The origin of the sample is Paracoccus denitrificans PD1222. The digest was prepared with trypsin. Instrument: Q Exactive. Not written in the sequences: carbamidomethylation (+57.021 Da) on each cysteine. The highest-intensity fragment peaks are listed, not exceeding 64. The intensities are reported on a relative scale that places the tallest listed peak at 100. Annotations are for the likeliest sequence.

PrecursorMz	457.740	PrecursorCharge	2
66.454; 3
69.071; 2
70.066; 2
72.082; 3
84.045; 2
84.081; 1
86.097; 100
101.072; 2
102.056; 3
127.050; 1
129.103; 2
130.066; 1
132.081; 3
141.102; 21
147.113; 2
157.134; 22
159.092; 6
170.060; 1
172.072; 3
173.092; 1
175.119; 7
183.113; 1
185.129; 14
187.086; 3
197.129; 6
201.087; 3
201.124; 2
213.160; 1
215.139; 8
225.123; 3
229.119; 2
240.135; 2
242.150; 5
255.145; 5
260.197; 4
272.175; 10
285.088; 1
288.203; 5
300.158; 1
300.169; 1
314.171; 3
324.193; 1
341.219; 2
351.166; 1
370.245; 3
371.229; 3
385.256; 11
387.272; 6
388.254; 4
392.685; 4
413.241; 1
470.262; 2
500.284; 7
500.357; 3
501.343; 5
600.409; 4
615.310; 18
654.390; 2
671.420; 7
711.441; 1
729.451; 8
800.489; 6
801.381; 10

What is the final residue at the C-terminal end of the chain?
The residue is arginine (R).

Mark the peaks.
mz,ion
175.119,y1
272.175,y2
385.256,y3
500.284,y4
615.310,y5
801.381,y6
300.169,b2
255.145,y2-NH3
392.685,y6-NH3++
201.124,int DL-CO
229.119,int DL
70.066,immonium P
86.097,immonium L/I
159.092,immonium W

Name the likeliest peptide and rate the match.
IWDDLPR, probability 99%
Likely co-fragmented peptide: LAEVIQLK, charge 2, m/z 457.29; its peaks: y1 147.113, b2 185.129, y2 260.197, b3 314.171, y3 388.254, b4 413.241, y4 501.343, y5 600.409, y6 729.451, y7 800.489